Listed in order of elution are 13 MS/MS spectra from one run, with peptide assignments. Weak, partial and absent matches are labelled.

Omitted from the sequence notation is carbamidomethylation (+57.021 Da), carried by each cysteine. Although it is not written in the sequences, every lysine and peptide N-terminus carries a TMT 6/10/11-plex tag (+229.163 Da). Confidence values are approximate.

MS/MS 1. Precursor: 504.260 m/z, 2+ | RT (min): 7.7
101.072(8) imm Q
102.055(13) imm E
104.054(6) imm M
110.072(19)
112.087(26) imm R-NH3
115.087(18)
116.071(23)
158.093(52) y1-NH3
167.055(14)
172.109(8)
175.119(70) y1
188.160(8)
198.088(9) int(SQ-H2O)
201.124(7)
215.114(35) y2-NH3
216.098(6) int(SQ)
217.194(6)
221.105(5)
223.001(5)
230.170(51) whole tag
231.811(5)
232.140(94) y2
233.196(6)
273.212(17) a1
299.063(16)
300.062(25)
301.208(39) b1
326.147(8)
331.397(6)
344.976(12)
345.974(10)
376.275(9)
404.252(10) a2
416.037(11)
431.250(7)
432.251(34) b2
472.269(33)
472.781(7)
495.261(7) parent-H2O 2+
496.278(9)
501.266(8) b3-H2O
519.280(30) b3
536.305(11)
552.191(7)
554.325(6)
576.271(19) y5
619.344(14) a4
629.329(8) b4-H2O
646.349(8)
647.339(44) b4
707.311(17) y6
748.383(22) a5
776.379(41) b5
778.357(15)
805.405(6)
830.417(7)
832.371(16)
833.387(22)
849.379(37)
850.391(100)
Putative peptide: AMSQEGR (75%)

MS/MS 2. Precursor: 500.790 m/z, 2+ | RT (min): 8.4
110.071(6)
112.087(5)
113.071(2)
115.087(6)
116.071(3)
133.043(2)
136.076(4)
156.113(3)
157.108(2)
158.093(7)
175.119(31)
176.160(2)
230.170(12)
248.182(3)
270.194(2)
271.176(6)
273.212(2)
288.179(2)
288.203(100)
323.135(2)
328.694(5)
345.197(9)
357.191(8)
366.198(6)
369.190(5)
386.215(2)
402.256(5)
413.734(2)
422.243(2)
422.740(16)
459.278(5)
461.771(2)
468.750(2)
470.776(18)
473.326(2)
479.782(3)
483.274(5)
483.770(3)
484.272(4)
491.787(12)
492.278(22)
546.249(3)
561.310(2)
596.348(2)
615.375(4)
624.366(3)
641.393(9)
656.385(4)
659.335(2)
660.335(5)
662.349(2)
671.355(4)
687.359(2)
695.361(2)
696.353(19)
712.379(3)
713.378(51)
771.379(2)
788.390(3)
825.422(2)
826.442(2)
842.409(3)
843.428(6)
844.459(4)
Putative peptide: none found

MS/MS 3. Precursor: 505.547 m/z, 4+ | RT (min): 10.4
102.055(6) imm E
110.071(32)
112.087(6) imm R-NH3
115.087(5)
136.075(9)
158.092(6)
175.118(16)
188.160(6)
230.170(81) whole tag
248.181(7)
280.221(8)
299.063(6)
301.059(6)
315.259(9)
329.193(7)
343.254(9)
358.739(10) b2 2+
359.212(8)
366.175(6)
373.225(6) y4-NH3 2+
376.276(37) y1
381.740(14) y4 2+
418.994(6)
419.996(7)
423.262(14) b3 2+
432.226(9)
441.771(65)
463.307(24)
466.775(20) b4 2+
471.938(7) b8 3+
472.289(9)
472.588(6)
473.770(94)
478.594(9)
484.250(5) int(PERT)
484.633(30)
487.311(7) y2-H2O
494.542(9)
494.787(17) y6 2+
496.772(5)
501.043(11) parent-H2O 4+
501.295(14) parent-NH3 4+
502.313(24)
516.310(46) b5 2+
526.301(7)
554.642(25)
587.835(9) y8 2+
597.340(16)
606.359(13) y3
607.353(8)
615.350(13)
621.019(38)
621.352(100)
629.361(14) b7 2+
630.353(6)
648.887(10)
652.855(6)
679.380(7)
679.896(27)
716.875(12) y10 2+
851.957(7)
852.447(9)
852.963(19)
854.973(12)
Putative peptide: KEESVPERTEK (95%)
PTMs: only the fixed ones | Calculated mass: 2018.1617 Da | Share of listed intensity explained: 32%

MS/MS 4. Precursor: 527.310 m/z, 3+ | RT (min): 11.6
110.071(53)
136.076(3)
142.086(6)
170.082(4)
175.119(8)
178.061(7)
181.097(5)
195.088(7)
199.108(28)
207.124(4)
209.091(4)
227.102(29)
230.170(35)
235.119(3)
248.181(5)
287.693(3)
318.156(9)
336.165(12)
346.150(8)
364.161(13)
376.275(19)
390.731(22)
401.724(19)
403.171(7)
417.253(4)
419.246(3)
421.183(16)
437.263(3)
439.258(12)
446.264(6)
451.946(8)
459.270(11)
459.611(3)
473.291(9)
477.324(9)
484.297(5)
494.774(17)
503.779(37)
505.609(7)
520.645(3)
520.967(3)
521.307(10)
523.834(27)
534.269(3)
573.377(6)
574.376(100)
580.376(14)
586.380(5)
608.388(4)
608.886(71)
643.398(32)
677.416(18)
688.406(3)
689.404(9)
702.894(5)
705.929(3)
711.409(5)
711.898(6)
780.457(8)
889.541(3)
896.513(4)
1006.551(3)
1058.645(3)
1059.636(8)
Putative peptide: unassigned

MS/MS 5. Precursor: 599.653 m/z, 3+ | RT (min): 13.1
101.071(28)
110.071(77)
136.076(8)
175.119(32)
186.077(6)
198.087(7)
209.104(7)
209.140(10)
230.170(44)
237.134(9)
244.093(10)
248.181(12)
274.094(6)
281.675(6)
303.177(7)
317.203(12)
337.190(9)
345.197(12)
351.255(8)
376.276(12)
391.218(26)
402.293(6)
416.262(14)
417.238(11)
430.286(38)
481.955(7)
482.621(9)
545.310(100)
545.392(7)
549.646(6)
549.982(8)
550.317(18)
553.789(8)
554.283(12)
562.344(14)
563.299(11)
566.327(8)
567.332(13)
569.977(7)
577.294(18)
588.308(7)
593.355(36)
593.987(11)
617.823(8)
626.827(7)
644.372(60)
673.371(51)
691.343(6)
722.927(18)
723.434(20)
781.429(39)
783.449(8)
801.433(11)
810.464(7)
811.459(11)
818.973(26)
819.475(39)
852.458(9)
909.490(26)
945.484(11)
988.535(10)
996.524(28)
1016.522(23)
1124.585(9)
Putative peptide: no confident match

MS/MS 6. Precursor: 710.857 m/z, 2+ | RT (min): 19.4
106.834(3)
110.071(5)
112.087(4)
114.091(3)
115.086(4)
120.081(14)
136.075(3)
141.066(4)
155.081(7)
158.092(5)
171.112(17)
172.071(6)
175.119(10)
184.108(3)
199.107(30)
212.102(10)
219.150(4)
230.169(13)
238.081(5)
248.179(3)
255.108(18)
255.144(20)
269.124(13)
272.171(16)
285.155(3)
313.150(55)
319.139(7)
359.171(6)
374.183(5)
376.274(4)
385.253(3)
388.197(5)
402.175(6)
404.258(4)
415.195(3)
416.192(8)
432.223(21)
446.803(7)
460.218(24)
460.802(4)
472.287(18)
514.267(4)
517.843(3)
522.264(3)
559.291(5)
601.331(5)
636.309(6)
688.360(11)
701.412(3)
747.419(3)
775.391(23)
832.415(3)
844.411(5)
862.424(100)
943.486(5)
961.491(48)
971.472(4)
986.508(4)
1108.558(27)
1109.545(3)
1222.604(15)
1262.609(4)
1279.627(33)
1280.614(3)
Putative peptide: no reliable match

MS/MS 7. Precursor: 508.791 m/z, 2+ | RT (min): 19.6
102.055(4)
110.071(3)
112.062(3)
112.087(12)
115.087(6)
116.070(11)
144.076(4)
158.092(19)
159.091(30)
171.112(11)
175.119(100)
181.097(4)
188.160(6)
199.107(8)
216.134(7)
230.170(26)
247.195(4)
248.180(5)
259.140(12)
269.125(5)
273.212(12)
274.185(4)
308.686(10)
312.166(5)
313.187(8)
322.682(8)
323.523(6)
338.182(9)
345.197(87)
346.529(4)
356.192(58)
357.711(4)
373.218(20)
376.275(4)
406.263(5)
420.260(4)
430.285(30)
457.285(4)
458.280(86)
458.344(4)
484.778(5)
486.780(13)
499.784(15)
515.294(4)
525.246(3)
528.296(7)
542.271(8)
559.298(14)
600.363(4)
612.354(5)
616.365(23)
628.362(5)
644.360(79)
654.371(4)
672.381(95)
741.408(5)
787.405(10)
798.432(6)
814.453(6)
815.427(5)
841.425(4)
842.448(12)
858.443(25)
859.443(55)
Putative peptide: no peptide assigned

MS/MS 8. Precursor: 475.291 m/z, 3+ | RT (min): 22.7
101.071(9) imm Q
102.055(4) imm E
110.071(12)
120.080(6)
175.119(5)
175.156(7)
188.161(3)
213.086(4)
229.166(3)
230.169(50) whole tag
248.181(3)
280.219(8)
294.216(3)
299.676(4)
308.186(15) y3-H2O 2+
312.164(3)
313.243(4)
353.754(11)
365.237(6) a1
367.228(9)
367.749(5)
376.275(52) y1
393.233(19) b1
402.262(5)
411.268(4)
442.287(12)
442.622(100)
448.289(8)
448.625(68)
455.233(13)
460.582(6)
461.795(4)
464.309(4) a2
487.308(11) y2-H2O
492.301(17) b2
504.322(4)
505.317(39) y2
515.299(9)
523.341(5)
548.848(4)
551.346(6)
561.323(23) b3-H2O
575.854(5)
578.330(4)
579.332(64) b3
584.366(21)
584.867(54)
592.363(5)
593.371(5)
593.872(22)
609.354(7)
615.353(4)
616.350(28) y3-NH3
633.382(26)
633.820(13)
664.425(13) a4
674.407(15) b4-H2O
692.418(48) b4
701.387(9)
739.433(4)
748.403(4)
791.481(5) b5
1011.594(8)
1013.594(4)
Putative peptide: YVSLVQEK (99%)
PTMs: only the fixed ones | Calculated mass: 1422.8488 Da | Share of listed intensity explained: 44%

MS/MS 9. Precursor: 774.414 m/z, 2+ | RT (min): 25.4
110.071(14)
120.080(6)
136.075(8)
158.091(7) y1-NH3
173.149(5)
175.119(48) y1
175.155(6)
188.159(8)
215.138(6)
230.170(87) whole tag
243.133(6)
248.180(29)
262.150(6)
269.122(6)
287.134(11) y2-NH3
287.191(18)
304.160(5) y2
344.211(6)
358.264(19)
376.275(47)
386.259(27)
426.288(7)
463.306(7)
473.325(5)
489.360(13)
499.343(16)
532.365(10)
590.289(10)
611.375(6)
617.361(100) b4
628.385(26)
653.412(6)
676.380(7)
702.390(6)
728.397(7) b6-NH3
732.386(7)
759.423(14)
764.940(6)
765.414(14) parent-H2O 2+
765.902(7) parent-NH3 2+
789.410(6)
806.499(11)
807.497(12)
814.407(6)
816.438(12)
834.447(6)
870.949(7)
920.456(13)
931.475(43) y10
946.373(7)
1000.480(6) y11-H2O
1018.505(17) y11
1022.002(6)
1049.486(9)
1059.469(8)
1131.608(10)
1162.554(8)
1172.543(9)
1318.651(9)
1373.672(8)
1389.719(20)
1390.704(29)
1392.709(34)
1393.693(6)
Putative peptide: SGRSGARSGGAAER (50%)

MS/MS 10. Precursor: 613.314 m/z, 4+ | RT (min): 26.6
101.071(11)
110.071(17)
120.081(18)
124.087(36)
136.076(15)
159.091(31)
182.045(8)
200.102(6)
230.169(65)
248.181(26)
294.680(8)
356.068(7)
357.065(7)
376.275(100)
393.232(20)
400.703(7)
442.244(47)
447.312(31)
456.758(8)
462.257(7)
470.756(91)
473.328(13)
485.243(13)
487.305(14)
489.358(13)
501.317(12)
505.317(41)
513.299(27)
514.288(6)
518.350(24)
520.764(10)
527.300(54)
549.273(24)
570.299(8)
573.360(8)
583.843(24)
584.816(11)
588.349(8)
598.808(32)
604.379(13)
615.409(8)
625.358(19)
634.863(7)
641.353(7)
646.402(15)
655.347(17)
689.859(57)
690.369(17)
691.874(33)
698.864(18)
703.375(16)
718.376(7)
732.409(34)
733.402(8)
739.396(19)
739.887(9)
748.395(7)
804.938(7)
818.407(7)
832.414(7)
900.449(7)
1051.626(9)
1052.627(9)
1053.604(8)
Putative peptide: no peptide assigned

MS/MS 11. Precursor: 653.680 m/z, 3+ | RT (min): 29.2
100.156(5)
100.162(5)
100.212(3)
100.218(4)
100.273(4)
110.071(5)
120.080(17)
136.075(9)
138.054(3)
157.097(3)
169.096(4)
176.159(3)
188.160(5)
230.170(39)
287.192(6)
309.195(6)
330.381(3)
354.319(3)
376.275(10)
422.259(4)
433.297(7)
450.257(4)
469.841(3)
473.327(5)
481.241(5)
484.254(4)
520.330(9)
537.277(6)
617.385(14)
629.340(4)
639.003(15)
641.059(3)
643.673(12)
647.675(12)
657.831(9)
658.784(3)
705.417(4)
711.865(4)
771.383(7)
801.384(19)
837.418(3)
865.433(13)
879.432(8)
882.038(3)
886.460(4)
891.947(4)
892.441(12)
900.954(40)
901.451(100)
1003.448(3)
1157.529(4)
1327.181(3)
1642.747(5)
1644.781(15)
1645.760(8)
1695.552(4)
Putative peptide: unassigned

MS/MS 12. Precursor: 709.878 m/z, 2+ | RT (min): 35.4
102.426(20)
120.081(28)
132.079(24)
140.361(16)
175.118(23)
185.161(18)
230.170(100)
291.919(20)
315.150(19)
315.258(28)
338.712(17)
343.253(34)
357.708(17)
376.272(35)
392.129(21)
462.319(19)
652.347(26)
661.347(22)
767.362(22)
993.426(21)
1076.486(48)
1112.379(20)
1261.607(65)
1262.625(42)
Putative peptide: unidentified

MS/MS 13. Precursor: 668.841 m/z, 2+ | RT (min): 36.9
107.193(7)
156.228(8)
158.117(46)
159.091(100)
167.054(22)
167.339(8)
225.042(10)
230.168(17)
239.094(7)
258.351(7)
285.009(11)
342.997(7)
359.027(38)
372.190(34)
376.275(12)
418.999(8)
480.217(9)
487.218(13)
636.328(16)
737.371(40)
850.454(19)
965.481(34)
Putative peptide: unassigned

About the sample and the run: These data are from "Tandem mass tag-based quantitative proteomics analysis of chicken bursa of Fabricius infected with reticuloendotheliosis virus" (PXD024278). Sample organism: Gallus gallus. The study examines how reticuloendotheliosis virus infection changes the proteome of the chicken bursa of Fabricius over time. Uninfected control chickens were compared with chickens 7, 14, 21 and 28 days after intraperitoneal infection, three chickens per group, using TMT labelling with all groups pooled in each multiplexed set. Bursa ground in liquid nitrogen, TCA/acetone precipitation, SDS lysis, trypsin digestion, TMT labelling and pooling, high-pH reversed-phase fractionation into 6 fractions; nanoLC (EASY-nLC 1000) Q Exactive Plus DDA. Digestion enzyme: trypsin. Spectra from Q Exactive Plus, fragmentation method HCD.